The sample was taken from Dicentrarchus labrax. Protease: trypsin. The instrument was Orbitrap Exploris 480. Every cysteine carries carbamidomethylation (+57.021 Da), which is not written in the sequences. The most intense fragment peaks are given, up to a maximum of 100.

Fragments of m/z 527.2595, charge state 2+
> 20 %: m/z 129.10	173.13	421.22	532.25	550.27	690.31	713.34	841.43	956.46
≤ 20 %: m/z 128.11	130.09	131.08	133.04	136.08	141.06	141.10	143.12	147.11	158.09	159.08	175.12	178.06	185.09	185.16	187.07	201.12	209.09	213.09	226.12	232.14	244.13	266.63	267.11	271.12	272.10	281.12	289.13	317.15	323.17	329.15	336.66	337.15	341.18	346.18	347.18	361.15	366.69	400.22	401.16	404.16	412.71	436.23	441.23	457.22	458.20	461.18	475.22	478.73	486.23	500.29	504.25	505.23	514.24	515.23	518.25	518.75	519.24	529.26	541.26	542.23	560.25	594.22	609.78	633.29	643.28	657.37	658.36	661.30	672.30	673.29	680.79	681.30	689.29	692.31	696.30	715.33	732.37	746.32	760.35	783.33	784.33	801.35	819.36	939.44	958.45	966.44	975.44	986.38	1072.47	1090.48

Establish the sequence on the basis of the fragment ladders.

For the precursor at m/z 527.2595 in charge state 2+, the neutral mass is 1052.504 Da.

In the y series, reading runs from the C-terminus and begins at water plus a proton (19.018):
y1 175.12: +156.10 = R
y3 436.23: +261.11 = a gap that fits F + N (order open)
y4 550.27: +114.04 = N
y5 713.34: +163.07 = Y
y6 841.43: +128.09 = K
y7 956.46: +115.03 = D
Subtracting the last y ion from MH+: 97.05 = P

Reading the b ions from the N-terminus, with a proton (1.007) as the start:
b2 213.09: +212.08 = a gap that fits D + P (order open)
b3 341.18: +128.09 = K
b4 504.25: +163.07 = Y

These steps get as far as PDKYN[gap 261.11]R, leaving the gaps open.

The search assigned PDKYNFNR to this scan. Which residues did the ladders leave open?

261.11 = FN (calculated 261.111)
Its calculated mass is 1052.504 Da, and the precursor gives 1052.504.

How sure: almost certain, 99%
Annotation: {"imm(Y)": 136.08, "y1-NH3": 158.09, "y1": 175.12, "a2": 185.09, "b2": 213.09, "b3-H2O": 323.17, "b3": 341.18, "y6-NH3^2": 412.71, "y6^2": 421.22, "y3": 436.23, "y7^2": 478.73, "b4": 504.25, "p-H2O^2": 518.25, "p-NH3^2": 518.75, "y4": 550.27, "y5": 713.34, "y6": 841.43, "y7-NH3": 939.44, "y7": 956.46}